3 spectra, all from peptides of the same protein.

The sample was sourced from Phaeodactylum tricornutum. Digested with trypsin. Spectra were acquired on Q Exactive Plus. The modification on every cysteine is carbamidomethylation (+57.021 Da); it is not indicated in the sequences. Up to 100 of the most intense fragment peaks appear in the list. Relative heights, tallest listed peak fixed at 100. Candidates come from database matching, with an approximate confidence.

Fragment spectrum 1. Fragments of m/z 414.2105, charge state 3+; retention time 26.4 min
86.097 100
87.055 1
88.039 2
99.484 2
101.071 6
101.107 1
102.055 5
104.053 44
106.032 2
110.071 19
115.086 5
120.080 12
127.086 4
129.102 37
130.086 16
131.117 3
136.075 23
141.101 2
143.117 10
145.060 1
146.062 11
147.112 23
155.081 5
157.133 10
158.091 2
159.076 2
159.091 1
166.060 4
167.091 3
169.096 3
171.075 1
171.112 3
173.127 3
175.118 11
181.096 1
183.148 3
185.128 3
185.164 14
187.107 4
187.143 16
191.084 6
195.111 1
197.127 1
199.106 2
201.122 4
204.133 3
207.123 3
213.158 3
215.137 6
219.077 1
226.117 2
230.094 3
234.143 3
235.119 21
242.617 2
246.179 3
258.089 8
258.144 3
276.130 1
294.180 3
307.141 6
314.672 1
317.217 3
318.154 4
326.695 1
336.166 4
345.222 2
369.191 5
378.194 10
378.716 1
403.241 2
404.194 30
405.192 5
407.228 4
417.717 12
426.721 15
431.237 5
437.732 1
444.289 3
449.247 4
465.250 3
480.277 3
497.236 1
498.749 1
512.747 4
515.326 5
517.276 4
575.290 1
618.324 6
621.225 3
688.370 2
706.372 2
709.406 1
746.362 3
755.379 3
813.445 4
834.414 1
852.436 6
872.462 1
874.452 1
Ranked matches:
#1 MSGLPHTIPCK 0.99
Fragment matches:
ion	m/z
imm. L/I	86.10
imm. K	101.11
imm. M	104.05
imm. H	110.07
y1-H2O	129.10
y1-NH3	130.09
int(GL-CO)	143.12
int(SG)	145.06
y1	147.11
int(GL)	171.11
int(TI-CO)	187.14
a2	191.08
int(TI-H2O)	197.13
int(PH-CO)	207.12
int(TI)	215.14
b2	219.08
int(PH)	235.12
b3-H2O	258.09
int(SGL)	258.14
y2	307.14
int(PHT-H2O)	318.15
int(PHT)	336.17
y6-H2O 2+	369.19
y6 2+	378.19
y3	404.19
y7-H2O 2+	417.72
y7 2+	426.72
int(LPHT)	449.25
y4	517.28
y5	618.32
y6	755.38
y7-H2O	834.41
y7	852.44

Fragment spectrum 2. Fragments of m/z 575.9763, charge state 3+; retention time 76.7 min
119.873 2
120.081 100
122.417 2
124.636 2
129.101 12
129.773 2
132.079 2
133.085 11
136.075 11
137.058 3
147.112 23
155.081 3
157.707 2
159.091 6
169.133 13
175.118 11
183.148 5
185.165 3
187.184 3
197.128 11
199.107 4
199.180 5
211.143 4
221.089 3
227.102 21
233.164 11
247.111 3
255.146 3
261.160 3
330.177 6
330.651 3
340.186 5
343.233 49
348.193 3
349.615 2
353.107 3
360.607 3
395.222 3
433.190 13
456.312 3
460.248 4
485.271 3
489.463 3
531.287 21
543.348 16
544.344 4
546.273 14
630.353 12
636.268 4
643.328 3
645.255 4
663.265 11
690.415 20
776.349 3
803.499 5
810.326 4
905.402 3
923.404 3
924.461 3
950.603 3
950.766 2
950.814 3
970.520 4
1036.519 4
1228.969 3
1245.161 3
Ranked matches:
#1 IGSM(+15.99)EEIFLFSLPVK 0.99
Fragment matches:
ion	m/z
imm. F	120.08
y1-H2O	129.10
y1	147.11
int(PV-CO)	169.13
int(LP-CO)	183.15
int(PV)	197.13
int(LP)	211.14
int(IF-CO)	233.16
int(IF)	261.16
y3	343.23
int(LFS)	348.19
y4	456.31
y5	543.35
b6-H2O	645.26
b6	663.27
y6	690.42
b7	776.35
y7	803.50
b8-H2O	905.40
b8	923.40

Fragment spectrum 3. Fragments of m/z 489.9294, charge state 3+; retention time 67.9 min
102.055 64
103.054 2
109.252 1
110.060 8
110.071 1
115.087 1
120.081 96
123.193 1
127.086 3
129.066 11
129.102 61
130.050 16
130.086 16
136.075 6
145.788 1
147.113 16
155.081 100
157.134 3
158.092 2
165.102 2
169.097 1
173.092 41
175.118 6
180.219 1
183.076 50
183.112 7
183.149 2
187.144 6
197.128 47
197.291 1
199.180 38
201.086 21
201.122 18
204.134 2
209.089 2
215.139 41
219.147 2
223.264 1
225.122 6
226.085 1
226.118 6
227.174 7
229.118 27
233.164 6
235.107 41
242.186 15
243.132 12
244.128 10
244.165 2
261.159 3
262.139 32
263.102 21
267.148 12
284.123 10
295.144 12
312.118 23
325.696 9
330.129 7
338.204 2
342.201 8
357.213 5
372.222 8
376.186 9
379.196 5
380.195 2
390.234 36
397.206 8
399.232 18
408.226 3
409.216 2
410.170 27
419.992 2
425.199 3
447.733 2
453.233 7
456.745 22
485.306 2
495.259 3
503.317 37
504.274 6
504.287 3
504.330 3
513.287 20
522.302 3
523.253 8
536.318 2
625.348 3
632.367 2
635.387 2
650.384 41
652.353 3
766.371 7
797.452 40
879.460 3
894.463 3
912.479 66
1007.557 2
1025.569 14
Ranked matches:
#1 EAEIIDFFLKDK 0.99
Fragment matches:
ion	m/z
a1	102.06
imm. F	120.08
y1-H2O	129.10
y1-NH3	130.09
y1	147.11
a2	173.09
b2-H2O	183.08
int(II-CO)	199.18
b2	201.09
int(ID-CO)	201.12
int(EI-CO)	215.14
int(EI-H2O)	225.12
int(II)	227.17
int(ID)	229.12
int(FL-CO)	233.16
int(DF-CO)	235.11
int(LK)	242.19
int(EI)	243.13
y2-H2O	244.13
int(FL)	261.16
y2	262.14
int(DF)	263.10
int(FF-CO)	267.15
int(FF)	295.14
b3-H2O	312.12
y5 2+	325.70
b3	330.13
int(IID)	342.20
int(LKD)	357.21
y3-H2O	372.22
int(IDF)	376.19
y3	390.23
y6 2+	399.23
int(FFL)	408.23
int(DFF)	410.17
b4-H2O	425.20
y7-H2O 2+	447.73
y7 2+	456.75
y4-H2O	485.31
y4	503.32
y8 2+	513.29
int(IDFF)	523.25
int(FFLK)	536.32
y10-H2O 2+	625.35
y5	650.38
y6	797.45
y7-H2O	894.46
y7	912.48
y8-H2O	1007.56
y8	1025.57

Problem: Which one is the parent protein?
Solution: Small ribosomal subunit protein uS5 (PTTT1_LOCUS50395, A0A8J9TYP1).

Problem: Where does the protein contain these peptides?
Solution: IGSMEEIFLFSLPVK (60-74), EAEIIDFFLKDK (75-86), MSGLPHTIPCK (158-168).

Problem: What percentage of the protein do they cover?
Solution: In residues: 38 of 264, or 14%.